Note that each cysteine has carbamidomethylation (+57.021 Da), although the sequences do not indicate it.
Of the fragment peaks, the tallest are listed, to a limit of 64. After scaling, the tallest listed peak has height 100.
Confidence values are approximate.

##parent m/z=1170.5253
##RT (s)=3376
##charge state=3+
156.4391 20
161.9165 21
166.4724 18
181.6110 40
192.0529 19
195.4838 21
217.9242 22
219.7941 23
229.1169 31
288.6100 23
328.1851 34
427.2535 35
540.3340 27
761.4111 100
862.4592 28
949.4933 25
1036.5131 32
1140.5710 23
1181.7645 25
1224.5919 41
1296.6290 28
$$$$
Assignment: DLVVIDDEEESPETPEDSSQASTSSTPSTSTIR
Estimated confidence: 90%
Mods: none
Elemental formula: C142H229N37O66
Error: -4.5 ppm
Explained intensity: 56%
Backbone bonds with an ion: 9 of 32
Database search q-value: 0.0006
Protein: ETS-related transcription factor Elf-4 (Elf4, Q9Z2U4)
Protein positions: 295-327
Measured neutral mass: 3508.554 Da
Fragment annotation:
229.1169: b2
328.1851: b3
427.2535: b4
540.3340: b5
761.4111: y7
862.4592: y8
949.4933: y9
1036.5131: y10
1224.5919: y12

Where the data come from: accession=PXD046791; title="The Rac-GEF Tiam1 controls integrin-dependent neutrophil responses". Species sampled: Mus musculus. Recorded for this sample: material: neutrophils; treatment: fMLP; bait GST-Rac1-G15A; extract: GST-Rac1-G15A pull-down, high-pH reversed-phase fractions. Protein cleavage by trypsin. The fragmentation method was HCD, and the measurements were made on Orbitrap Fusion Lumos.